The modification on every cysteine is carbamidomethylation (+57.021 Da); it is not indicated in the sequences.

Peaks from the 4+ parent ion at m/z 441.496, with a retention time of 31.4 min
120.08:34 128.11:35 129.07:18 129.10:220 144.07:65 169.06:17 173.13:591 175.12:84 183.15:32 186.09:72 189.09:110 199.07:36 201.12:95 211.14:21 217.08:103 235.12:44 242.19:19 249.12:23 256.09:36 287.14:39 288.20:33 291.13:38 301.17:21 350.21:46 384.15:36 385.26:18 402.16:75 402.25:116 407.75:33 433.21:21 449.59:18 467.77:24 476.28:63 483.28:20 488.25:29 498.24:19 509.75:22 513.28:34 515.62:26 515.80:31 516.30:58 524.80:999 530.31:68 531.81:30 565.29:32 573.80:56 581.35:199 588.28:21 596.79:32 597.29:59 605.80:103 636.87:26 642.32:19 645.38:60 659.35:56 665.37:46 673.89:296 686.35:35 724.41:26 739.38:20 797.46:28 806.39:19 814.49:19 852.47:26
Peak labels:
175.12  y1+
288.20  y2+
385.26  y3+
814.49  y7+
407.75  y7++
476.28  y8++
524.80  y9++
350.21  y9+++
581.35  y10++
645.38  y11++
673.89  y12++
449.59  y12+++
724.41  y13++
483.28  y13+++
201.12  b2+
797.46  y7-NH3+
467.77  y8-NH3++
515.80  y9-H2O++
516.30  y9-NH3++
636.87  y11-NH3++
665.37  y12-NH3++
509.75  b10-H2O++
173.13  a2+
183.15  internal IP-CO
186.09  internal GQ
189.09  internal DT-CO
199.07  internal DT-H2O
211.14  internal IP
217.08  internal DT
235.12  internal PH
287.14  internal TGQ
402.16  internal DTGQ
Match: TVDTGQIPHSVSRPLR
Estimated confidence: 0.99
PTMs: none
Molecular formula: C75H127N25O24
Monoisotopic mass: 1761.9486 Da
Cleavages seen: 11 of 15
Organism: Homo sapiens
Neutral mass: 1761.955 Da

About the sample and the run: organism=Homo sapiens. Protease: trypsin. The technique used to fragment the peptides was HCD.